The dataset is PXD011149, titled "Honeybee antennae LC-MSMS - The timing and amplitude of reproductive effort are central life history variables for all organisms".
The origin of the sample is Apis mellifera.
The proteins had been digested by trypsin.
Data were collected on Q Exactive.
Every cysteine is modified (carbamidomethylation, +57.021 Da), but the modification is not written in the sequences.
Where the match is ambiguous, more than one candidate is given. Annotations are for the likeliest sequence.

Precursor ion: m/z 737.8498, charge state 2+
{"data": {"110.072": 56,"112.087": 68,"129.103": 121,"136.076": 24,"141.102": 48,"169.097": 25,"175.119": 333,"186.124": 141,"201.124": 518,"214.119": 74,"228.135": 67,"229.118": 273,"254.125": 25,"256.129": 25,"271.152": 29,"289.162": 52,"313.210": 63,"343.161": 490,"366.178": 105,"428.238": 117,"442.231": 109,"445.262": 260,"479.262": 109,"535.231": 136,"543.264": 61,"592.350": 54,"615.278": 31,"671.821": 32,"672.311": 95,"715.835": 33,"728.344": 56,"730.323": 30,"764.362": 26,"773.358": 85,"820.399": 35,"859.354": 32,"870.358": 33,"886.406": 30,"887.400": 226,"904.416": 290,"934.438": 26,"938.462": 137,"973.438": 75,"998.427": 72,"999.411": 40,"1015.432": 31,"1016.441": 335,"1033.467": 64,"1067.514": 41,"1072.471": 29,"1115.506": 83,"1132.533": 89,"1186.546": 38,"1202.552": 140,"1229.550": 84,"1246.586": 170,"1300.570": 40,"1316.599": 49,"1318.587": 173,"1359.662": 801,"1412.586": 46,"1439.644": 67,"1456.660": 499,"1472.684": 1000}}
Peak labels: {"immonium R-NH3": 112.087, "y1+": 175.119, "internal NV-CO": 186.124, "a2+": 201.124, "internal NV": 214.119, "internal IN": 228.135, "b2+": 229.118, "internal NR": 271.152, "y2-H2O+": 313.210, "b3+": 343.161, "y3-NH3+": 428.238, "b4+": 442.231, "y3+": 445.262, "y4-NH3+": 543.264, "y10-NH3++": 615.278, "y11-NH3++": 671.821, "y5-NH3+": 672.311, "y6-NH3+": 773.358, "y7-H2O+": 886.406, "y7-NH3+": 887.400, "y7+": 904.416, "y8-NH3+": 1016.441, "y8+": 1033.467, "y9-NH3+": 1115.506, "y9+": 1132.533, "y10-NH3+": 1229.550, "y10+": 1246.586, "b11+": 1300.570, "y11+": 1359.662}
Sequence: DINVENTEDNRR - 0.98
Modifications: none; Calculated monoisotopic mass: 1473.6808 Da; Explained intensity: 59%; Bonds covered: 7 of 11; From protein: Fructose-bisphosphate aldolase (LOC550785, A0A7M7R9E8); Location: 47-58; Neutral mass: 1473.685 Da; Stretches of unproven order: N6-D9, N10-R11